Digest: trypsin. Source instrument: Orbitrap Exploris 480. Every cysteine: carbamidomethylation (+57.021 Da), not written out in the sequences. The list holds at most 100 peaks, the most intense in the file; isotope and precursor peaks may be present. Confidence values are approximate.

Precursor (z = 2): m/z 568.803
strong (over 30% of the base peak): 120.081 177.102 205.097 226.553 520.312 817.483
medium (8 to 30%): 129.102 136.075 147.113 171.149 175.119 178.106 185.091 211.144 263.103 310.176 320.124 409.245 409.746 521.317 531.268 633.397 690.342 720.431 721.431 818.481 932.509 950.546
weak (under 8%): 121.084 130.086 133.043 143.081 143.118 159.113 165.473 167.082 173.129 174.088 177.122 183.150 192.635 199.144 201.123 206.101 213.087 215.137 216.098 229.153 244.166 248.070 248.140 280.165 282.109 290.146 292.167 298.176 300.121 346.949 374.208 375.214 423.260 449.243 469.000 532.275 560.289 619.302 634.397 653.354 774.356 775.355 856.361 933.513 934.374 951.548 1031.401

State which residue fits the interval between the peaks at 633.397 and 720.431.
The difference is 87.034, which corresponds to serine (S), residue mass 87.032.

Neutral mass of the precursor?
1135.591 Da, from (m/z − 1.00728) × 2.

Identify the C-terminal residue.
Lysine, i.e. K.

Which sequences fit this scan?
GFDPSLPLYK
P(correct): 0.99

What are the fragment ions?
147.113 y1; 310.176 y2; 423.260 y3; 520.312 y4; 633.397 y5; 720.431 y6; 817.483 y7; 409.245 y7(2+); 932.509 y8; 205.097 b2; 320.124 b3; 129.102 y1-H2O; 130.086 y1-NH3; 292.167 y2-H2O; 177.102 a2; 560.289 precursor-NH3(2+); 167.082 int. PS-H2O; 173.129 int. SL-CO; 183.150 int. LP-CO; 185.091 int. PS; 201.123 int. SL; 211.144 int. LP; 213.087 int. DP; 263.103 int. FD; 280.165 int. PSL-H2O; 282.109 int. DPS-H2O; 298.176 int. PSL; 300.121 int. DPS; 374.208 int. PLY; 120.081 immonium F; 136.075 immonium Y; 121.084 immonium F+i; 178.106 a2+i; 206.101 b2+i; 375.214 int. PLY+i; 409.746 y7(2+)+i; 521.317 y4+i; 634.397 y5+i; 721.431 y6+i; 818.481 y7+i; 933.513 y8+i

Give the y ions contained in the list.
y1, y2, y3, y4, y5, y6, y7 and y8.

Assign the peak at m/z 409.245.
m/z 409.245 is assigned as y7(2+), that is, the last 7 residues (PSLPLYK), charge 2+.

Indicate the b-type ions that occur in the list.
b2 and b3.

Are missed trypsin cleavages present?
Count: 0.